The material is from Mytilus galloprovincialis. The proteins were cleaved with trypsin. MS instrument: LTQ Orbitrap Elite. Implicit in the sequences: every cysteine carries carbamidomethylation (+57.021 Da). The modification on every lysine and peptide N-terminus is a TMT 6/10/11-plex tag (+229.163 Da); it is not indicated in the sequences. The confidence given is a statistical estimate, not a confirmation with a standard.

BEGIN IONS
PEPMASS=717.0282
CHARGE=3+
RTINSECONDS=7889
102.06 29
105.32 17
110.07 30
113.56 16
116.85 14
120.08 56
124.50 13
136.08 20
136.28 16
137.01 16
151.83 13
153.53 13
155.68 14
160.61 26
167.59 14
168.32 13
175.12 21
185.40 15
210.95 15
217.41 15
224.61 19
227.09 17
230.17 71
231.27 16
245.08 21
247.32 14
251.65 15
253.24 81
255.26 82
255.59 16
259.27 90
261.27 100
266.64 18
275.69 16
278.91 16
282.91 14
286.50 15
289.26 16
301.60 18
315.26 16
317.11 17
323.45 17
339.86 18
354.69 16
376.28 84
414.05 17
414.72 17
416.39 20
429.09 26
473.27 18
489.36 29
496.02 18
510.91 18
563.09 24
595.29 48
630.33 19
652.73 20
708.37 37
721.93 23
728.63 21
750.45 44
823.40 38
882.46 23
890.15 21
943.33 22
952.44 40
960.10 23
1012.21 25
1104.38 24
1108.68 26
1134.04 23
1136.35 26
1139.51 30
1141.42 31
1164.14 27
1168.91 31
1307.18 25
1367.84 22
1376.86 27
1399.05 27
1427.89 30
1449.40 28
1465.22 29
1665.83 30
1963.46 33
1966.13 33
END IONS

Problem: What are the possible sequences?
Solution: YSDIDEEGNFSSSIK
Confidence: 0.99

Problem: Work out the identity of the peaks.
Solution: 376.28 [y(1)+]; 489.36 [y(2)+]; 750.45 [y(5)+]; 595.29 [b(3)+]; 708.37 [b(4)+]; 823.40 [b(5)+]; 952.44 [b(6)+]; 102.06 [E immonium]; 120.08 [F immonium]; 136.08 [Y immonium]; 230.17 [intact tag]

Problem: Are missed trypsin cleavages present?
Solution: The peptide contains none.

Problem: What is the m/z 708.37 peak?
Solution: The signal at m/z 708.37 is annotated b(4)+: the first 4 residues (YSDI), charge 1+.

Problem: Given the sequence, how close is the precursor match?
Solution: The calculated m/z is 717.0282, so the error is 0.0 ppm.